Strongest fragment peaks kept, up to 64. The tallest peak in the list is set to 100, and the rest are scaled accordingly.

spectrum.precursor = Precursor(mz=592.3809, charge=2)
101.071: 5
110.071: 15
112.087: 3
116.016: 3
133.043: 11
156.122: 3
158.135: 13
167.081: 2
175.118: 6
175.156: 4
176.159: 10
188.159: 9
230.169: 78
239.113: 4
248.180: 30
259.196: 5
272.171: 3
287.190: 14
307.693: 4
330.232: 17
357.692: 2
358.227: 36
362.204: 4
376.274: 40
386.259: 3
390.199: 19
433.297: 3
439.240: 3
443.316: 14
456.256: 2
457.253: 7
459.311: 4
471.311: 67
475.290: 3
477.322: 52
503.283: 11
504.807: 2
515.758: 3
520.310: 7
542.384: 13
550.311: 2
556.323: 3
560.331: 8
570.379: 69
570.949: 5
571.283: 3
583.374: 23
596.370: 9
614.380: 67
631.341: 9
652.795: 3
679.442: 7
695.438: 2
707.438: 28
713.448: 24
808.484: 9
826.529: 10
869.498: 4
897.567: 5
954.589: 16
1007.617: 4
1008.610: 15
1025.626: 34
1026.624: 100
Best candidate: [+229.1629]-GALVHTK[+229.1629], 0.99
Elemental formula: C48[13C]8H96N12[15N]2O13; Calculated mass: 1182.7490 Da; Mass error: -1.5 ppm; Matched intensity: 61%; Backbone bonds with an ion: 6 of 6; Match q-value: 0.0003
Matched peaks:
376.274	y1 +K[+229.1629]
477.322	y2 +T
614.380	y3 +H
713.448	y4 +V
826.529	y5 +L
897.567	y6 +A
287.190	b1 +[+229.1629]-G
358.227	b2 +A
471.311	b3 +L
570.379	b4 +V
707.438	b5 +H
808.484	b6 +T
459.311	y2-H2O
596.370	y3-H2O
695.438	y4-H2O
259.196	a1
330.232	a2
443.316	a3
542.384	a4
679.442	a5
583.374	parent-H2O^2+
239.113	int HT
110.071	imm H
230.169	whole tag

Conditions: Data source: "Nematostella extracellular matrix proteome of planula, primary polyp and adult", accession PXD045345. Organism(s): Nematostella vectensis. Conditions of this sample: material: decellularized mesoglea (extracellular matrix). Digest: trypsin. Acquisition instrument: Q Exactive.